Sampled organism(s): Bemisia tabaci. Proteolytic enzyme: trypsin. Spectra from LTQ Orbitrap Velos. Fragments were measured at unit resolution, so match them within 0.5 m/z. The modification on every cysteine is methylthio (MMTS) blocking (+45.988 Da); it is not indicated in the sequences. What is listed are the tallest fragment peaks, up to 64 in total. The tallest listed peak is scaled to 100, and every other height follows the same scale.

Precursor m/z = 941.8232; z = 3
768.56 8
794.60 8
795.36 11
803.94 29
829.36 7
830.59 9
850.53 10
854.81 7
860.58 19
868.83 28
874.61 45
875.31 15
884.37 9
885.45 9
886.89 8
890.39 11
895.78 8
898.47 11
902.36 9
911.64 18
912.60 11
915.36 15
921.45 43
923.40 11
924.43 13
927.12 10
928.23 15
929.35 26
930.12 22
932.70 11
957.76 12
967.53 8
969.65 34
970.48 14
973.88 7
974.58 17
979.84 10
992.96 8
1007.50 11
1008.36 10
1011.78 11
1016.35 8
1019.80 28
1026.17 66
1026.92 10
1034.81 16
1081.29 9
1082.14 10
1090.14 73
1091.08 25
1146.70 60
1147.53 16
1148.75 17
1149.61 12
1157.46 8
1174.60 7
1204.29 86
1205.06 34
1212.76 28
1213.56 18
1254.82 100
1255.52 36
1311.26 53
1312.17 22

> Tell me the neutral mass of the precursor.
It comes to 2822.448 Da, via (m/z − 1.00728) × 3.

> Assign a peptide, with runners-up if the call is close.
  TTLTDLQLDYLDLYLIHWPQAYK - confident, 99%

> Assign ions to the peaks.
929.35 y7, 830.59 y13++, 969.65 y15++, 1026.17 y16++, 1090.14 y17++, 1146.70 y18++, 1204.29 y19++, 1254.82 y20++, 1311.26 y21++, 874.61 y21+++, 1016.35 b17++

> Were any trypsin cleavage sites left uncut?
No.

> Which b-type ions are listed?
b17.